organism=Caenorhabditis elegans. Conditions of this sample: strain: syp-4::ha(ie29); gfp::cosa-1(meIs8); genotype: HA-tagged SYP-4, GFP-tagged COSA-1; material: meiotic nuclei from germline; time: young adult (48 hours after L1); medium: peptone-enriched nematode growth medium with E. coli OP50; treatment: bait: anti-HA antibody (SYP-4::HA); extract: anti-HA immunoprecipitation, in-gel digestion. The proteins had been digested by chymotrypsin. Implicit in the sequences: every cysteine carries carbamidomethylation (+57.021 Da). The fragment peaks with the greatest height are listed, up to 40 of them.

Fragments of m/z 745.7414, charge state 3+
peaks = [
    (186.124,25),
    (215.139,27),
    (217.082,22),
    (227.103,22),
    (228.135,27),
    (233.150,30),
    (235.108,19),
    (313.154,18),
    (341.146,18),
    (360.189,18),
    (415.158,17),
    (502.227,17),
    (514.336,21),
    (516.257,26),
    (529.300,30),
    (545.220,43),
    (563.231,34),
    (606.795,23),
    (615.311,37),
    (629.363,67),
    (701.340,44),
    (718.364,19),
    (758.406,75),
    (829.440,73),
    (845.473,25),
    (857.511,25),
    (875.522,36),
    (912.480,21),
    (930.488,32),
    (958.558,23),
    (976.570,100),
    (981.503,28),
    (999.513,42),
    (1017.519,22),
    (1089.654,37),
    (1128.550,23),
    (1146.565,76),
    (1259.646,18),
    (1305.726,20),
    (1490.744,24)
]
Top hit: KTTAGAVEATSEITEGKLSKTL
Est. probability: 90%
Modified residues: none
Molecular formula: C95H167N25O36
Calculated monoisotopic mass: 2234.2006 Da
Intensity explained: 63%
Bond coverage: 9 of 21
Source protein: Nop domain-containing protein (nol-58, O45012)
Protein positions: 51-72
Residues whose order the peaks leave open: K1-V7, E15-K20, T21-L22
Annotated peaks: 186.124: int GK | 215.139: y2-H2O | 217.082: int SE | 228.135: int GAV | 233.150: y2 | 629.363: b7 | 758.406: b8 | 829.440: b9 | 857.511: y8-H2O | 875.522: y8 | 912.480: b10-H2O | 930.488: b10 | 958.558: y9-H2O | 976.570: y9 | 999.513: b11-H2O | 1017.519: b11 | 1089.654: y10 | 1128.550: b12-H2O | 1146.565: b12 | 1259.646: b13 | 1305.726: y12